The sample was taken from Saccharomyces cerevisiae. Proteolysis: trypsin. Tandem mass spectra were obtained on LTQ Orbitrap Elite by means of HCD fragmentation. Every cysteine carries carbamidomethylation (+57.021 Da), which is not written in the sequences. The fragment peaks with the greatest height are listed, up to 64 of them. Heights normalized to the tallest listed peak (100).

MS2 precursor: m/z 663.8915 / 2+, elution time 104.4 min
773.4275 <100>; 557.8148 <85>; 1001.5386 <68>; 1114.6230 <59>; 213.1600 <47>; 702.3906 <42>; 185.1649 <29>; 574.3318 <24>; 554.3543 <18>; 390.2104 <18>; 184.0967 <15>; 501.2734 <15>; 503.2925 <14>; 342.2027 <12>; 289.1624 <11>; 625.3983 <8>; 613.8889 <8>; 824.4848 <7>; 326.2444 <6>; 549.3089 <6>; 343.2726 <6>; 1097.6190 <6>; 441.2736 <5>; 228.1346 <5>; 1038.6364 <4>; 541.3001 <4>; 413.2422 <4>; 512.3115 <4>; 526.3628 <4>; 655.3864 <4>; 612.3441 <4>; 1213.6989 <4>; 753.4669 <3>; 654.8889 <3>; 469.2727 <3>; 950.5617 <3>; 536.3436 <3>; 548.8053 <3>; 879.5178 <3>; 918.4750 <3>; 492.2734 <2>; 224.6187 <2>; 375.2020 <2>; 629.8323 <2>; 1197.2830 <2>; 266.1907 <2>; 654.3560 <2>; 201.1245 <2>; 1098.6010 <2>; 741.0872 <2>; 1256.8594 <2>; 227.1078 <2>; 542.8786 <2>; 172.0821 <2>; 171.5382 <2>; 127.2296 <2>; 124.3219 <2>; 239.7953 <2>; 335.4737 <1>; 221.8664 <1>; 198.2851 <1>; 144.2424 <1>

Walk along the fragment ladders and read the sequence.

A neutral mass of 1325.768 Da follows from the precursor at m/z 663.8915 with charge 2+.

y series read C-terminus first; origin at water plus a proton (19.018):
y? 289.1624: +270.1446 = a mass that would fit N + R
y? 390.2104: +101.0480 = T
y? 503.2925: +113.0821 = L/I
y? 574.3318: +71.0393 = A
y? 702.3906: +128.0588 = Q
y? 773.4275: +71.0369 = A
y? 1001.5386: +228.1111 = a mass that would fit D + L/I, or E + V, or M + P
y? 1114.6230: +113.0844 = L/I
y? 1213.6989: +99.0759 = V
Whole peptide (MH+) minus the last y ion: 113.08 = L/I

The b series goes from the N-terminus, and its starting value is a proton (1.007):
b2 213.1600: +212.1527 = a mass that would fit L/I + V
b3 326.2444: +113.0844 = L/I
b? 554.3543: +228.1099 = a mass that would fit D + L/I, or E + V, or M + P
b? 625.3983: +71.0440 = A
b? 824.4848: +199.0865 = a mass that would fit A + Q

Combined: LVL<228.1099>AQALT<270.1446>. These steps give only the mass of each gap. L = Leu or Ile.

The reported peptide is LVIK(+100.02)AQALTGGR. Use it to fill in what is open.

- K(+100.02): calculated 228.111, observed 228.1099
- GGR: calculated 270.144, observed 270.1446
The peptide's calculated mass is 1325.767 Da.

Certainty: almost certain
Fragment matches:
ion	m/z
y8	773.4275
y10++	557.8148
y9	1001.5386
y10	1114.6230
b2	213.1600
y7	702.3906
a2	185.1649
y6	574.3318
b4	554.3543
y4	390.2104
y9++	501.2734
y5	503.2925
internal IK(+100.02)	342.2027
y3	289.1624
b5	625.3983
b7	824.4848
b3	326.2444
internal VIK(+100.02)	441.2736
internal IK(+100.02)AQ	541.3001
internal IK(+100.02)A	413.2422
internal VIK(+100.02)A	512.3115
a4	526.3628
precursor-H2O++ 13C	655.3864
y11	1213.6989
precursor-H2O++	654.8889
b4-H2O	536.3436
y10-H2O++	548.8053